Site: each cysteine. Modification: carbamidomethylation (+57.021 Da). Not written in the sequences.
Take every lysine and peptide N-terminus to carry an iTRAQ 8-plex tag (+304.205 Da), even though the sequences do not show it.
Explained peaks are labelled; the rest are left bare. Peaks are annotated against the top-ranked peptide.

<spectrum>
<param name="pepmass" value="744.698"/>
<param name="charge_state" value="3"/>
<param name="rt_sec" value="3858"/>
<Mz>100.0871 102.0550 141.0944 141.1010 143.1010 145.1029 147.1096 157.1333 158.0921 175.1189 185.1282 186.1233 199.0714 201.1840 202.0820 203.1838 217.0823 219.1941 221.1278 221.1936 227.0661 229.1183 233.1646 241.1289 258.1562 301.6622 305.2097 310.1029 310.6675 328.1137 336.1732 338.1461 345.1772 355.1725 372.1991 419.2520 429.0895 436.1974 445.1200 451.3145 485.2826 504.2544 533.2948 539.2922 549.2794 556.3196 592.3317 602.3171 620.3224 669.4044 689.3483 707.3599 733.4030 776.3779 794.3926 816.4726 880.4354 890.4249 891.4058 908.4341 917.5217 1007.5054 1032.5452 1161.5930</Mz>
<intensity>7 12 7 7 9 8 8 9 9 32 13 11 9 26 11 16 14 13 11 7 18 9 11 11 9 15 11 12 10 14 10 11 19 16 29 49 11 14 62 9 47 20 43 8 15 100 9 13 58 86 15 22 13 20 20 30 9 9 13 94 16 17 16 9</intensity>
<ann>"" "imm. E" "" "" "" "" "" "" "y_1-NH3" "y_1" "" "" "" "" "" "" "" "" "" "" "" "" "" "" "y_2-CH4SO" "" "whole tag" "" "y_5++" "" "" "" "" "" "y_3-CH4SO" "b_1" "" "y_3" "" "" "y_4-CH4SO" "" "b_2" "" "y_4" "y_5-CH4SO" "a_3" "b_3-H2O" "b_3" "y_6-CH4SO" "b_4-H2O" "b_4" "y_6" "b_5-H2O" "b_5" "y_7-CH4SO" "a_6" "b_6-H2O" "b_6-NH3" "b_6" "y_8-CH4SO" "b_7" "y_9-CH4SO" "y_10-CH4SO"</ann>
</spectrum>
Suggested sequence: NNSSSNVEDTFIALNM[Oxidation]R
Confidence: confident
Elemental formula: C85[13C]7H150N27[15N]O34S | Monoisotopic mass: 2231.0795 Da | Share of listed intensity explained: 66% | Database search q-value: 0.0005 | Measured neutral mass: 2231.072 Da | Order not shown by the fragments: E8-F11, N15-M16

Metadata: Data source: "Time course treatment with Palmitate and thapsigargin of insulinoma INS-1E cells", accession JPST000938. Species: Rattus rattus. Recorded for this sample: material: INS-1E insulinoma cells; strain: INS-1E. Enzyme used for proteolysis: trypsin. Measured on LTQ Orbitrap Velos (HCD).